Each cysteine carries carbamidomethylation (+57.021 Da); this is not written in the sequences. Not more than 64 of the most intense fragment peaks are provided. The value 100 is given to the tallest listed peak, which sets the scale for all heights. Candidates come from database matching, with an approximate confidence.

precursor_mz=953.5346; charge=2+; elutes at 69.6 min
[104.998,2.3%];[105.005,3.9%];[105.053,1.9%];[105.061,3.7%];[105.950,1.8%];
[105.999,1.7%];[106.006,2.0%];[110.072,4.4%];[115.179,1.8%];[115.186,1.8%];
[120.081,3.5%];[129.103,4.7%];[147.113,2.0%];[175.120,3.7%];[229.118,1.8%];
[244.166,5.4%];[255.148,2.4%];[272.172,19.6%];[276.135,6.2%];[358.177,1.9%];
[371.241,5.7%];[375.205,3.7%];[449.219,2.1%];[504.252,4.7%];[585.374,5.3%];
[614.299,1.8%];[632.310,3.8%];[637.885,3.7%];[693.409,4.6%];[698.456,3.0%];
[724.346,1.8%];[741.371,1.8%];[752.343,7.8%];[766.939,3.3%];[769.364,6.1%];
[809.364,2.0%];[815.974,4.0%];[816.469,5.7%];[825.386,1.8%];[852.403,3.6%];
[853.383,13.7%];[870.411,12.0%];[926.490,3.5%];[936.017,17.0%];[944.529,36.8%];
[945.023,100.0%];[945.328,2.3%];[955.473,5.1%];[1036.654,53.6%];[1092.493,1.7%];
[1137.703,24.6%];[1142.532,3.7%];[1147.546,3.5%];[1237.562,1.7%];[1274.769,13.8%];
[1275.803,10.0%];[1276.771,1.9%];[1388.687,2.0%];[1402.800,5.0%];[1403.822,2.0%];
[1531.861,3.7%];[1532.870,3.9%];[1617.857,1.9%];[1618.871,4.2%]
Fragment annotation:
m/z 175.120: y1+
m/z 272.172: y2+
m/z 371.241: y3+
m/z 585.374: y5+
m/z 698.456: y6+
m/z 1036.654: y9+
m/z 1137.703: y10+
m/z 1274.769: y11+
m/z 637.885: y11++
m/z 1531.861: y13+
m/z 815.974: y14++
m/z 276.135: b2+
m/z 375.205: b3+
m/z 504.252: b4+
m/z 632.310: b5+
m/z 769.364: b6+
m/z 870.411: b7+
m/z 255.148: y2-NH3+
m/z 693.409: y12-NH3++
m/z 358.177: b3-NH3+
m/z 614.299: b5-H2O+
m/z 752.343: b6-NH3+
m/z 852.403: b7-H2O+
m/z 853.383: b7-NH3+
m/z 1617.857: b14-NH3+
m/z 741.371: a6+
m/z 944.529: precursor-H2O++
m/z 945.023: precursor-NH3++
m/z 229.118: int. VE
m/z 110.072: immonium H
m/z 120.081: immonium F
m/z 816.469: y14++ M+1
m/z 1532.870: y13+ M+1
Top candidate: QFVEQHTPQLLTLVPR 0.99
Modified residues: none | Calculated monoisotopic mass: 1905.0472 Da | Explained intensity: 78% | Bond coverage: 11 of 15 | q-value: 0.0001 | Protein: Pulmonary surfactant-associated protein B (SFTPB, P07988) | Species: Homo sapiens | Observed mass: 1905.055 Da

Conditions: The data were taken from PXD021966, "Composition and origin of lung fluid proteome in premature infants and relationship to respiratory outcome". The sample material stems from Homo sapiens. The peptides come from proteins digested with trypsin. The spectra come from Q Exactive, and fragmentation was by HCD.